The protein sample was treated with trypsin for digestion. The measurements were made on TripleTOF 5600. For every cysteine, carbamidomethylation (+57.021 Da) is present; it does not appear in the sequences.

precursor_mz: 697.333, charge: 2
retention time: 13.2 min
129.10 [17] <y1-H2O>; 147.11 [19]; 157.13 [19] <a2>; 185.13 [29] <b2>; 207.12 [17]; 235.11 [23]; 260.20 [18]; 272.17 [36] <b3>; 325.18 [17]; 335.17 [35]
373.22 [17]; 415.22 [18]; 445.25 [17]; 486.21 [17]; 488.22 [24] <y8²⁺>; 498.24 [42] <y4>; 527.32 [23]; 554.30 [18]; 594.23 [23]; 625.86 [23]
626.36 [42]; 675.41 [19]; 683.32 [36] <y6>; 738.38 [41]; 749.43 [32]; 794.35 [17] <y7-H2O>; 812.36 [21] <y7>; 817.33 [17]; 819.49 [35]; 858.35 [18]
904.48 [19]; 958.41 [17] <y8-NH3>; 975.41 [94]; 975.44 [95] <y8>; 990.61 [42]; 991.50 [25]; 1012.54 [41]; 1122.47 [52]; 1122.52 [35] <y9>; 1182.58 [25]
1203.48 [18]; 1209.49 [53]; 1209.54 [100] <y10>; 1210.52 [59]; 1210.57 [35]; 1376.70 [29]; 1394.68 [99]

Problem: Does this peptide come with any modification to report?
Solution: No.

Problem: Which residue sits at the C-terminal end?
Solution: K (lysine).

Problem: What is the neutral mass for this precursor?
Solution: Using (m/z − 1.00728) × 2, the mass is 1392.651 Da.

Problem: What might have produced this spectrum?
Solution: {"AISFYENAYGMK": "very likely, 90%"}

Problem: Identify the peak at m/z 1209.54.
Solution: The peak at m/z 1209.54 is assigned to y10, which represents the last 10 residues (SFYENAYGMK), charge 1+.